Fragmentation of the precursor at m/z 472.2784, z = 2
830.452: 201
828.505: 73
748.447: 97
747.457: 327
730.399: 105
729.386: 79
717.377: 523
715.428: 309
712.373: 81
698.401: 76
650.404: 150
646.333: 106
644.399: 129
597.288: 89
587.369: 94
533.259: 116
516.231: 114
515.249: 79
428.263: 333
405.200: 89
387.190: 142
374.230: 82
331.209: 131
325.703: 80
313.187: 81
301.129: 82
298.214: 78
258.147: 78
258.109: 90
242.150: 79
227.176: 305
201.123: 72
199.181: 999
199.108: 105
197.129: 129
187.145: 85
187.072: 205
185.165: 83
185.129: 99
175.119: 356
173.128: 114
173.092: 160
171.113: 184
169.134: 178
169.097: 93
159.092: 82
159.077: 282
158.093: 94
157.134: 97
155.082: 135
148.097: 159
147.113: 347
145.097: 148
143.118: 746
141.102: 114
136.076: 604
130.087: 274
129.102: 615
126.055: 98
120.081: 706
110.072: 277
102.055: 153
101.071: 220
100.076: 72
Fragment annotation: y_1 147.113; y_3 405.200; y_4 533.259; y_5 646.333; y_6 717.377; y_7 830.452; b_2 227.176; b_3 298.214; y_1-H2O 129.102; y_1-NH3 130.087; y_2-H2O 258.147; y_3-H2O 387.190; y_4-H2O 515.249; y_4-NH3 516.231; a_2 199.181; internal ALQ 313.187; Imm-Q 101.071; Imm-E 102.055
Proposed peptide: LLALQEEK
Estimated probability: 99%
Calculated monoisotopic mass: 942.5386 Da | Precursor mass error: +3.9 ppm | Matched intensity: 36% | Cleavages seen: 6 of 7 | Protein: G protein pathway suppressor 2 (GPS2, Q13227) | Location: 76-83 | Observed mass: 942.542 Da | Residues whose order the peaks leave open: none

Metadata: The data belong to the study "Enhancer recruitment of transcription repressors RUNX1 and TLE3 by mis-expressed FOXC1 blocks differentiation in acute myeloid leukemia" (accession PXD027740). Organism: Homo sapiens. Conditions of this sample: strain: Fujioka; material: cultured cells, crosslinked nuclear lysate; clinical group: acute myeloid leukemia; treatment: FOXC1 antibody pull-down; extract: RIME immunoprecipitate. Proteins were digested with trypsin. Measured on Q Exactive (HCD).